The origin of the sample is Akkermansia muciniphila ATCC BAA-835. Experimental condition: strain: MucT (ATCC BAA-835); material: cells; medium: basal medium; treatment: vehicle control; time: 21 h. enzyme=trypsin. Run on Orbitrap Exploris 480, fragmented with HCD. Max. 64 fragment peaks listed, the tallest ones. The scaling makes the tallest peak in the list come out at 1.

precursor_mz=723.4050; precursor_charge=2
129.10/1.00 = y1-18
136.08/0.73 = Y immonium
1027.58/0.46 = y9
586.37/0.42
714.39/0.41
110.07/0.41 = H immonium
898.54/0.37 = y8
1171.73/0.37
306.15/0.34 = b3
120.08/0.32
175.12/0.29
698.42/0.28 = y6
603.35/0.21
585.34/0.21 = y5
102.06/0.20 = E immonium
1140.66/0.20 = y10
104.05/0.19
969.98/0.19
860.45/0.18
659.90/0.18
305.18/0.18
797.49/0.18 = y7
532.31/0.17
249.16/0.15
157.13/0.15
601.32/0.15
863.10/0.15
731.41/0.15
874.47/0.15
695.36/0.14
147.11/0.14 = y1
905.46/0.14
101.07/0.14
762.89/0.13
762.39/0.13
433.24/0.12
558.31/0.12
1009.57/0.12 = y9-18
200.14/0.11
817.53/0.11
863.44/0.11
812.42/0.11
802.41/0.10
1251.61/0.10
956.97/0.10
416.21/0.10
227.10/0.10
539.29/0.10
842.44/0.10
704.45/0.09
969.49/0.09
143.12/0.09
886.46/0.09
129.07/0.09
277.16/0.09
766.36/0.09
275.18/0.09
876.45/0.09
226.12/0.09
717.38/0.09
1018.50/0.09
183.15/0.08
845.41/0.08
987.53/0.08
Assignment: AAYLETVLSTHLK [near certain]
Modifications: none
Calculated monoisotopic mass: 1444.7926 Da
Error: +2.0 ppm
Source protein: Tetratricopeptide TPR_2 repeat protein (Amuc_0025, B2UL83)
Protein positions: 533-545
Taxon: Akkermansia muciniphila
Observed mass: 1444.795 Da
Order not fixed by the main ion series: A1-Y3, S9-L12